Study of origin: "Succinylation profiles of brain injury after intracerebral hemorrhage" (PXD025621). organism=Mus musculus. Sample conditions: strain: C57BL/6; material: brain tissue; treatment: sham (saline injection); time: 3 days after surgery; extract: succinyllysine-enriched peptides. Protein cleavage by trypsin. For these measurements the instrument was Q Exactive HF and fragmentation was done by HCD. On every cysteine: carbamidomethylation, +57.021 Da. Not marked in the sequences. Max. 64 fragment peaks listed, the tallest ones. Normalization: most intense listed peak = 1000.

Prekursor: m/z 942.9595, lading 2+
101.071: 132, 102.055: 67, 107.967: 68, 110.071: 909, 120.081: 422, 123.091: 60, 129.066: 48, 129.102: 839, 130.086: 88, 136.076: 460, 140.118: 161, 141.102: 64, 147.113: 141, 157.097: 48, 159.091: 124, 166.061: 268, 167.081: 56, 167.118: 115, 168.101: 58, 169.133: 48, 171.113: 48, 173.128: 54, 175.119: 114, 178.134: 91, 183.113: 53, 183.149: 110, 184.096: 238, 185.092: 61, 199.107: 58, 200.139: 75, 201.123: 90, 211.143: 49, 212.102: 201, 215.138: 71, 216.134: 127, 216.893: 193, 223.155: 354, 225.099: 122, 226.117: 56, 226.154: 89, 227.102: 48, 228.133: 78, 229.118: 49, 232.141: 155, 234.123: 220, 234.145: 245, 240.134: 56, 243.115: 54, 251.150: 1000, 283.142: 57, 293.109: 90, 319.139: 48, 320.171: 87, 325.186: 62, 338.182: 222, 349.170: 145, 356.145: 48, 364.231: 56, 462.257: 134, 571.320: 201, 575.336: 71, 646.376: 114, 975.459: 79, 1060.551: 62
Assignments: 147.113 = y1 +K, 234.145 = y2 +S, 349.170 = y3 +D, 462.257 = y4 +L, 575.336 = y5 +I, 646.376 = y6 +A, 251.150 = b2 +LH, 338.182 = b3 +S, 129.102 = y1-H2O, 130.086 = y1-NH3, 216.134 = y2-H2O, 320.171 = b3-H2O, 223.155 = a2, 110.071 = imm H, 159.091 = imm W
Best candidate: LHSWADDWK[+100.0160]AILDSK
Estimated confidence: high, 99%
Mods: succinylation on K9
Chemical formula: C86H125N21O27
Error: -0.5 ppm
Intensity explained: 47%
Bonds covered: 8 of 14
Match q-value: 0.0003
Protein match: 5'(3')-deoxyribonucleotidase, mitochondrial (Nt5m, Q8VCE6)
Protein's organism: Mus musculus
Observed mass: 1883.904 Da